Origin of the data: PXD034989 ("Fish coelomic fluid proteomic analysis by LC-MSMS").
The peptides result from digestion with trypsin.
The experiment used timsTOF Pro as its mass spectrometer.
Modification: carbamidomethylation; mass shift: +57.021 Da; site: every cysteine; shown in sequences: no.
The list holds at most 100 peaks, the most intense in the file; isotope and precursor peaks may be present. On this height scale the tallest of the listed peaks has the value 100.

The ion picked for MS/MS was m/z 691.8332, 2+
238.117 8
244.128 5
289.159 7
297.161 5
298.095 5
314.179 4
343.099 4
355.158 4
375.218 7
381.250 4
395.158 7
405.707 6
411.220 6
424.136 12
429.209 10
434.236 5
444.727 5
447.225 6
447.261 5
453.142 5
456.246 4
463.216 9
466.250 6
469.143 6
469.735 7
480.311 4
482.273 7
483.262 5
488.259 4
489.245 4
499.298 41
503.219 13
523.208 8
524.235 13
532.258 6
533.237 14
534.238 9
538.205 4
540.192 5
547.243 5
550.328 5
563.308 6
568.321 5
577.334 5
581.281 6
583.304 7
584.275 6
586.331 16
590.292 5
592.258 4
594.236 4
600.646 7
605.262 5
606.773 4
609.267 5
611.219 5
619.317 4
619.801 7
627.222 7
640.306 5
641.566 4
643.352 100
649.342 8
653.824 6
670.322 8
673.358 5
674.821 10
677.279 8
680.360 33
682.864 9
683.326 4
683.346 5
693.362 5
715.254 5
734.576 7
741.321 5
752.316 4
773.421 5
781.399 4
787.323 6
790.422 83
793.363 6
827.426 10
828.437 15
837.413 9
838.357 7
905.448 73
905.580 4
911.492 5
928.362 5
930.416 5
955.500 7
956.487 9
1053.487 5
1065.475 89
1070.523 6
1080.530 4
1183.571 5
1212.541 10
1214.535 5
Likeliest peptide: GLFCDFGSPINR, 99%
Modifications: only the fixed ones
Chemical formula: C61H91N17O18S
Calculated monoisotopic mass: 1381.6449 Da
Mass error: +5.0 ppm
Intensity explained: 46%
Bond coverage: 8 of 11
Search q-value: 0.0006
Ion assignments: [(289.159, "y2+"), (482.273, "y4-NH3+"), (499.298, "y4+"), (524.235, "y9-H2O++"), (533.237, "y9++"), (568.321, "y5-H2O+"), (586.331, "y5+"), (606.773, "y10++"), (643.352, "y6+"), (683.326, "p-NH3++"), (790.422, "y7+"), (905.448, "y8+"), (1065.475, "y9+"), (1212.541, "y10+")]
Probably co-isolated: SLNNQFASFIDK, charge 2, m/z 692.35; its peaks: b4+ 429.209, y6+ 680.360, y7+ 827.426, y10+ 1183.571